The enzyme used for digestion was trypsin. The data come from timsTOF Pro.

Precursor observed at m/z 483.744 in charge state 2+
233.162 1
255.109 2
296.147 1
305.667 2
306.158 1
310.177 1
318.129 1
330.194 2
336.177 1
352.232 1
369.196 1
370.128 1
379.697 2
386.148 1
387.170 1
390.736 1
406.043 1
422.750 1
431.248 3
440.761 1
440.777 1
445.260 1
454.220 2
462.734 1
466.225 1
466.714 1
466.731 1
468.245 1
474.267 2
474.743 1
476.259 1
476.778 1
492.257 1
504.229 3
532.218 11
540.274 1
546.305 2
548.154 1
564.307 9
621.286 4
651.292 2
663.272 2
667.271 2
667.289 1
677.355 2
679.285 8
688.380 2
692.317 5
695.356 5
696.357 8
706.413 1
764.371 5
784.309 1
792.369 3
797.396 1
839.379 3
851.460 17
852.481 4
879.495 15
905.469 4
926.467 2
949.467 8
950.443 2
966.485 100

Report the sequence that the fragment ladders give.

For the precursor at m/z 483.744 in charge state 2+, the neutral mass is 965.473 Da.

y ladder as read from the C-terminus, with water plus a proton (19.018) as the base:
y ion 564.307: +545.289 = an open gap
y ion 695.356: +131.049 = M
y ion 851.460: +156.104 = R
Beyond the last y ion, up to the whole peptide (MH+): 115.02 = D

b ladder as read from the N-terminus, with a proton (1.007) as the base:
b ion 532.218: +531.211 = an open gap
b ion 679.285: +147.067 = F
b ion 792.369: +113.084 = L/I
Interval from the last b ion to the full peptide (MH+ less H2O): 156.10 = R

b 532.218 plus y 564.307 differs from the neutral mass plus two protons by 129.04 = E

The match is the peptide DRMEFLR. Its calculated mass is 965.475 Da. The ladders do not distinguish L from I.

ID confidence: confident
Assignments: b2-NH3+ = 255.109, b3-NH3+ = 386.148, precursor-H2O++ = 474.743, b4+ = 532.218, y4-H2O+ = 546.305, y4+ = 564.307, a5+ = 651.292, b5+ = 679.285, y5+ = 695.356, a6+ = 764.371, b6+ = 792.369, y6+ = 851.460, precursor+ = 966.485